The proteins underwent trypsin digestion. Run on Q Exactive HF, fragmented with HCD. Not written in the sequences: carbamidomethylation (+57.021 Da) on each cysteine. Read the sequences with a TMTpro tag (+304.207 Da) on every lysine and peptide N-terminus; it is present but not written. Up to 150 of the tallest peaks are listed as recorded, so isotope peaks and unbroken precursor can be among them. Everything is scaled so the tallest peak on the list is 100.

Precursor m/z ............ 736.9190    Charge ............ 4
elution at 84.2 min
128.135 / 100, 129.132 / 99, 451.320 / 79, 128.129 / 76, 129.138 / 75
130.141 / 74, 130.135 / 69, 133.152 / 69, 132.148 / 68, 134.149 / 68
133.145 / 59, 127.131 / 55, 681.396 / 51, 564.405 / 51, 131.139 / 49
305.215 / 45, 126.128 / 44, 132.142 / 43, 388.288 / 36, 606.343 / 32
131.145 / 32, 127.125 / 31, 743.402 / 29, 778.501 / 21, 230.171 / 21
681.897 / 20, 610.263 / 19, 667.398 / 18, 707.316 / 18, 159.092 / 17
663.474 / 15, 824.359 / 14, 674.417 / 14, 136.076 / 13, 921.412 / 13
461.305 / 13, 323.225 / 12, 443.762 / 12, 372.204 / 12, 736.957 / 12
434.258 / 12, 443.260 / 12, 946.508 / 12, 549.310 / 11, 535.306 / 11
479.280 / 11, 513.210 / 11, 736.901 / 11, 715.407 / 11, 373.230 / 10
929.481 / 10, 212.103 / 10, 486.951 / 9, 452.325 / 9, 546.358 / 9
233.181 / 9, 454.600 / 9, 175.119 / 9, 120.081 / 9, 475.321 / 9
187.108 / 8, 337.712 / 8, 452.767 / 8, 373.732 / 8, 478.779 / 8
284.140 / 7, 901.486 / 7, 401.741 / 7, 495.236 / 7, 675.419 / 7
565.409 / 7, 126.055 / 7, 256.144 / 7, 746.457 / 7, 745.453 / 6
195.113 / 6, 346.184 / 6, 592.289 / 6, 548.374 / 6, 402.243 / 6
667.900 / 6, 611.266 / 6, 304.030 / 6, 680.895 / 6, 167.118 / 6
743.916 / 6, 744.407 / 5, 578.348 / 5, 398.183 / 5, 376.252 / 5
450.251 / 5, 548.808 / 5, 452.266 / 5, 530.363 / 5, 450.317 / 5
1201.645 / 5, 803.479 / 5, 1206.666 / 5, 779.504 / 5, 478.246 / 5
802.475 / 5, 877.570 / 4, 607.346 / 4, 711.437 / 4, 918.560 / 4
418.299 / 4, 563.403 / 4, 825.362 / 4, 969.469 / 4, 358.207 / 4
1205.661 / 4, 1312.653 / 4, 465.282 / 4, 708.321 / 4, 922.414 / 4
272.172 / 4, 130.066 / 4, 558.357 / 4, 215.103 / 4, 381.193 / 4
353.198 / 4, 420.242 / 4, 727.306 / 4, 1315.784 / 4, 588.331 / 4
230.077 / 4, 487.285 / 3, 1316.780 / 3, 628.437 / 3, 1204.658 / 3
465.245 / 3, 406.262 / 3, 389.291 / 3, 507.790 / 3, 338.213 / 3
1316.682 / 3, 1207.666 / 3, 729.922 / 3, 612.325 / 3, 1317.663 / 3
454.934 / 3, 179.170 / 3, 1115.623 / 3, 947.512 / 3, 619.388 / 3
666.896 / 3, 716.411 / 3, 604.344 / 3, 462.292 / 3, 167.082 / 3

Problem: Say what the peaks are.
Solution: y1+ +K at 451.320, y2+ +L at 564.405, y3+ +V at 663.474, y4+ +D at 778.501, y5+ +V at 877.570, y10++ at 743.916, b1+ +E at 434.258, b2+ +T at 535.306, b3+ +A at 606.343, b4+ +H at 743.402, b4++ at 372.204, b5+ +W at 929.481, b5++ at 465.245, b6++ +K at 681.396, b6+++ at 454.600, b7++ +P at 729.922, b7+++ at 486.951, b3-H2O+ at 588.331, a1+ at 406.262, a3+ at 578.348, a4+ at 715.407, a5+ at 901.486, int(PPW) at 381.193, int(PWN) at 398.183, int(PPPW) at 478.246, int(PPWN) at 495.236, int(PWND) at 513.210, int(PPPWN) at 592.289, int(PPWND) at 610.263, int(PPPWND) at 707.316, int(PWNDVD) at 727.306, imm W at 159.092, intact tag at 305.215, reporter at 126.128, reporter at 127.125, reporter at 127.131, reporter at 128.129, reporter at 128.135, reporter at 129.132, reporter at 129.138, reporter at 130.135, reporter at 130.141, reporter at 131.139, reporter at 131.145, reporter at 132.142, reporter at 132.148, reporter at 133.145, reporter at 133.152, reporter at 134.149, y1+ 13C at 452.325, b6+++ 13C at 454.934, b7+++ 13C at 487.285, y2+ 13C at 565.409, b3+ 13C at 607.346, int(PPWND) 13C at 611.266, b6++ 13C at 681.897, int(PPPWND) 13C at 708.321, a4+ 13C at 716.411, b4+ 13C at 744.407, y4+ 13C at 779.504

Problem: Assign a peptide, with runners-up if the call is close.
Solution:
1. ETAHWKPPPWNDVDVLK: almost certain

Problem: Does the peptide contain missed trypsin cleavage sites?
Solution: Missed cleavages: none.